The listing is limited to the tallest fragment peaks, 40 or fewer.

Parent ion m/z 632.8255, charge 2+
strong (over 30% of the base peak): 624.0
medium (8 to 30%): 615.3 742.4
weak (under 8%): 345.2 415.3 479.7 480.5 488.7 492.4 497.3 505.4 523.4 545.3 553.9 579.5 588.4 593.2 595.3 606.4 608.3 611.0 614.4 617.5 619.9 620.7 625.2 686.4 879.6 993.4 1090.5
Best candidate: GTINHYSFGIR
ID confidence: 99%
Mods: none; Molecular formula: C57H85N17O16; Calculated monoisotopic mass: 1263.6360 Da; Mass error: +0.3 ppm; Explained intensity: 78%; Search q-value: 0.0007; Peptide ends: one end was not made by the enzyme
Interpreted peaks: [(345.2, "y3"), (492.4, "y4"), (497.3, "y8^2"), (505.4, "b5-H2O"), (523.4, "b5"), (553.9, "y9^2"), (579.5, "y5"), (624.0, "parent-H2O^2"), (686.4, "b6"), (742.4, "y6"), (879.6, "y7"), (993.4, "y8"), (1090.5, "b10")]

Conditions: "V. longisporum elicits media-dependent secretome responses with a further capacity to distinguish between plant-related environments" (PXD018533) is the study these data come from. The sample was taken from Verticillium longisporum. Sample conditions: strain: Vl43; material: culture supernatant (exoproteome); medium: simulated xylem medium; time: 4 days in test medium after 4 days pre-culture. The digest was prepared with trypsin. MS instrument: LTQ Orbitrap Velos | fragmentation: CID. Fragments were measured at unit resolution, so match them within 0.5 m/z.